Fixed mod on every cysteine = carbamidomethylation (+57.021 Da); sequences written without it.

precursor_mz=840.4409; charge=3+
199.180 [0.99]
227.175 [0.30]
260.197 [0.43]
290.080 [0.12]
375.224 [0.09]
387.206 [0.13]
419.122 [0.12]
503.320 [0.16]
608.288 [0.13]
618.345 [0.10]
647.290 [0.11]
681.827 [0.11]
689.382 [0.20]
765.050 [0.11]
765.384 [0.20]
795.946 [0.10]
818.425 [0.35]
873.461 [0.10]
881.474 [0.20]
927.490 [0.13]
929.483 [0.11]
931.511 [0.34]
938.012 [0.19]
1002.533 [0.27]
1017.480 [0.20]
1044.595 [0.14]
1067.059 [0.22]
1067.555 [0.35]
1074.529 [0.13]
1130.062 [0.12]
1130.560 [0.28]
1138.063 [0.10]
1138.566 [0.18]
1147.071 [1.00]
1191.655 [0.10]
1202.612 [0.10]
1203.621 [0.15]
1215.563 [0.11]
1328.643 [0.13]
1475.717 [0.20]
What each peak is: 260.197 y2 +LK, 375.224 y3 +D, 503.320 y4 +K, 618.345 y5 +D, 689.382 y6 +A, 818.425 y7 +E, 931.511 y8 +L, 1044.595 y9 +L, 1191.655 y10 +F, 881.474 y15++, 938.012 y16++ +L, 1002.533 y17++ +E, 1067.059 y18++ +E, 1147.071 y19++ +C, 765.050 y19+++, 1203.621 y20++ +I, 227.175 b2 +LI, 387.206 b3 +C, 1215.563 b10, 608.288 b10++, 1328.643 b11 +L, 1475.717 b12 +F, 1130.560 b19++, 1138.063 y19-H2O++, 1138.566 y19-NH3++, 199.180 a2, 290.080 int(CE), 419.122 int(CEE), 765.384 y19+++ 13C, 1067.555 y18++ 13C
Putative IDs:
1) LICEELGDRELFLLEADKDLK | 0.99
PTMs: only the fixed ones; Elemental formula: C111H183N27O37S; Theoretical neutral mass: 2518.2989 Da; Precursor error: +0.8 ppm; Bond coverage: 16 of 20; Protein: Uncharacterized protein aq_1163 (aq_1163, O67227); Position in protein: 8-28; Protein's organism: Aquifex aeolicus; Measured neutral mass: 2518.301 Da; Residues whose order the peaks leave open: G7-E10, L20-K21

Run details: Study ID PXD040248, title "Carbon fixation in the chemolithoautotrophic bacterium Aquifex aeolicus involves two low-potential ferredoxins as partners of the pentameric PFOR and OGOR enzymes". The sample was obtained from Aquifex aeolicus. The sample: strain: VF5; material: cells; medium: SME mineral medium with H2/CO2 and thiosulfate; time: late exponential phase; extract: soluble fraction. The proteins underwent trypsin digestion. Acquisition: HCD on Q Exactive.